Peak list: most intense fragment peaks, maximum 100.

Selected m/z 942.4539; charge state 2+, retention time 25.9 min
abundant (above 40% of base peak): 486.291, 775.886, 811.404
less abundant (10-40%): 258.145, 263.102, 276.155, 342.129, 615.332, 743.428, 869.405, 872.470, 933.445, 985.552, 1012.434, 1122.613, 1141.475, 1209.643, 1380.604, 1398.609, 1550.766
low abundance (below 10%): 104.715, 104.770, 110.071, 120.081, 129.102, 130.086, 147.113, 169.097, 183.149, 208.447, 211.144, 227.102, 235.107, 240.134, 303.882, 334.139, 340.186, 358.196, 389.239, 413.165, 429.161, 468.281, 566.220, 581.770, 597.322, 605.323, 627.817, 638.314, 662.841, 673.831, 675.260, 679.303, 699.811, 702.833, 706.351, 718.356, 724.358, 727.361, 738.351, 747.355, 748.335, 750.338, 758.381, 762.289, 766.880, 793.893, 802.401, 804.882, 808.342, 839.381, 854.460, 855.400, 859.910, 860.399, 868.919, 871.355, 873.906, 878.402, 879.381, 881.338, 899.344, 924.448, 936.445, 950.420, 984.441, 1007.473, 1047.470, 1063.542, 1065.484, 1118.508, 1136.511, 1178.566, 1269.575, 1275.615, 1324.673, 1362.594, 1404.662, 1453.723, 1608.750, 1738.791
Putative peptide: FDAPEDSHLEKEPLEK
Assignment confidence: almost certain
Other candidates: none close
Monoisotopic mass: 1882.8949 Da
Error: -0.9 ppm
Explained intensity: 84%
Source protein: Succinate dehydrogenase assembly factor 4, mitochondrial (SDHAF4, Q5VUM1)
Taxon: Homo sapiens
Fragment assignments:
ion	m/z
Imm-H	110.071
Imm-F	120.081
y1-18	129.102
y1-17	130.086
y1	147.113
internal AP	169.097
internal PL-28	183.149
internal PL	211.144
internal PE	227.102
a2	235.107
y2-18	258.145
b2	263.102
y2	276.155
b3	334.139
internal EPL	340.186
internal PED	342.129
y3	389.239
internal DAPE	413.165
internal PEDS	429.161
y4-18	468.281
y4	486.291
internal PEDSH	566.220
y5-18	597.322
y10^2+	605.323
y5	615.332
y11^2+	662.841
b6	675.260
internal PEDSHL	679.303
b12^2+	699.811
y12-18^2+	718.356
y12^2+	727.361
y6	743.428
b13^2+	748.335
b7	762.289
y13-18^2+	766.880
y13^2+	775.886
y14-18^2+	802.401
b14^2+	804.882
y14^2+	811.404
y7-18	854.460
y15-18^2+	859.910
b15-18^2+	860.399
y15^2+	868.919
b15^2+	869.405
a8	871.355
y7	872.470
b8-18	881.338
b8	899.344
prec-18^2+	933.445
a9	984.441
y8	985.552
b9	1012.434
y9	1122.613
b10	1141.475
y10	1209.643
b11	1269.575
y11	1324.673
b12-18	1380.604
b12	1398.609
y12	1453.723
y13	1550.766
b14	1608.750

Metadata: The sample derives from Homo sapiens. Experimental condition: material: right atrium biopsy; clinical group: mitral valve regurgitation; fraction: 8. Protease used: trypsin. Mass spectrometer Q Exactive, fragmentation HCD.